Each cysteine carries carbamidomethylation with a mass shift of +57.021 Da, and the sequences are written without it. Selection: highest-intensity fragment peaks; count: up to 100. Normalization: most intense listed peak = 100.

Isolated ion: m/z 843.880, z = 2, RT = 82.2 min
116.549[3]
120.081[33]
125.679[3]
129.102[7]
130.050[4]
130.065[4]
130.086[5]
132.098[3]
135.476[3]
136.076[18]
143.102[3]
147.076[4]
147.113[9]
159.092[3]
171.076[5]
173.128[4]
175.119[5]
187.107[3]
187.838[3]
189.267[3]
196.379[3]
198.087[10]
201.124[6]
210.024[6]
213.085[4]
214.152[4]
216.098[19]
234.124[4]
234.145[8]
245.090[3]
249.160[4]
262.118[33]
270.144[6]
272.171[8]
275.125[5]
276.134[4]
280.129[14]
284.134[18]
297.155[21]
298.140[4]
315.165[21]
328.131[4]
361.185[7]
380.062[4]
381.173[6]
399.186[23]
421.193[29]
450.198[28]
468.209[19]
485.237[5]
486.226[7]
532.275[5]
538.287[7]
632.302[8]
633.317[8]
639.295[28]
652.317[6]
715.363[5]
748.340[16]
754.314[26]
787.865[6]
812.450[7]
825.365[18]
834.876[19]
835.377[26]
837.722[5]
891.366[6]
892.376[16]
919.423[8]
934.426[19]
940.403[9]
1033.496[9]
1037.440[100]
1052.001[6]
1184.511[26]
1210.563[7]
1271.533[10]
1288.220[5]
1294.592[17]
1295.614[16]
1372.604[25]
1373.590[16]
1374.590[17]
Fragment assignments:
ion	m/z
y1 +Q	147.076
y2 +H	284.134
y3 +H	421.193
y5 +AF	639.295
y6 +D	754.314
y7 +A	825.365
y9 +PD	1037.440
y10 +F	1184.511
y11 +S	1271.533
y12 +T	1372.604
b2 +QS	216.098
b3 +V	315.165
y1-NH3	130.050
b2-H2O	198.087
b3-H2O	297.155
b3-NH3	298.140
b4-NH3	399.186
b5-H2O	485.237
b5-NH3	486.226
b6-H2O	632.302
prec-H2O²⁺	834.876
internal-VT-CO	173.128
internal-SV	187.107
internal-VT	201.124
internal-PD	213.085
internal-HH	275.125
imm(F)	120.081
prec-H2O²⁺+i	835.377
Shortlist:
#1 QSVTSFPDADAFHHQ (0.99)
Molecular formula: C74H103N21O25
Monoisotopic mass: 1685.7434 Da
Share of listed intensity explained: 53%
Bond coverage: 11 of 14
Protein's organism: Homo sapiens
Measured neutral mass: 1685.745 Da

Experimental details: The biological source of the sample is Homo sapiens. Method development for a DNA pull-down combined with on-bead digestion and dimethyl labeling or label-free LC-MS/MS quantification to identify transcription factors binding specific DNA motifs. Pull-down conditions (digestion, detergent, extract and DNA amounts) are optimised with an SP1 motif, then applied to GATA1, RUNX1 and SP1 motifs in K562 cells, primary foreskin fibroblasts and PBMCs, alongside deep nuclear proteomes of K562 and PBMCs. Experimental condition: strain: K562; treatment: none (nuclear proteome); extract: nuclear extract, FASP digest; method: label-free, SAX fractionation; fraction: SAX pH 6. Fragmented using HCD.